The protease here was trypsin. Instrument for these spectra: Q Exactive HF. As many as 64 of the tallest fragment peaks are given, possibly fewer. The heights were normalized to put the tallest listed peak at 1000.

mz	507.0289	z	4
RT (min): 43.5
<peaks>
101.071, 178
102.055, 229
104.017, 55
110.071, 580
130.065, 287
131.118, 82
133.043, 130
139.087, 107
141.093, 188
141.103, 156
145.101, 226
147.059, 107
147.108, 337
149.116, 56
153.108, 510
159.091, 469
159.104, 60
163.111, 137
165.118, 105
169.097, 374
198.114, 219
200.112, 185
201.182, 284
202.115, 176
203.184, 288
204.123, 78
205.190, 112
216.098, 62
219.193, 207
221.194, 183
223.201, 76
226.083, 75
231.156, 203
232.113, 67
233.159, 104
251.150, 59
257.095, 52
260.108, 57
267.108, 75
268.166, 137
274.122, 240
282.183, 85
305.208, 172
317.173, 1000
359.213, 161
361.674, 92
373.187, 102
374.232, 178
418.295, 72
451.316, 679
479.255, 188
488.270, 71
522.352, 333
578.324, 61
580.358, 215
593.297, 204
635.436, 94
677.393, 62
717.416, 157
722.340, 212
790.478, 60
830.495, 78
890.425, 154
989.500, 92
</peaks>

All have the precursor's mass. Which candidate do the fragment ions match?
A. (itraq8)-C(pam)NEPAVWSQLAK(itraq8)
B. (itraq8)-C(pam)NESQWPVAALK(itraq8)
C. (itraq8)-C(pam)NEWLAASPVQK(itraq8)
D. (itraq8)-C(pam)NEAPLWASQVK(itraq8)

A.

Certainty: 90%
Fragment ions:
101.071: immonium Q
102.055: immonium E
159.091: immonium W
268.166: int PAV
305.208: whole tag
373.187: int VWS
451.316: y1
479.255: b1
522.352: y2
593.297: b2
635.436: y3
722.340: b3
890.425: b5
989.500: b6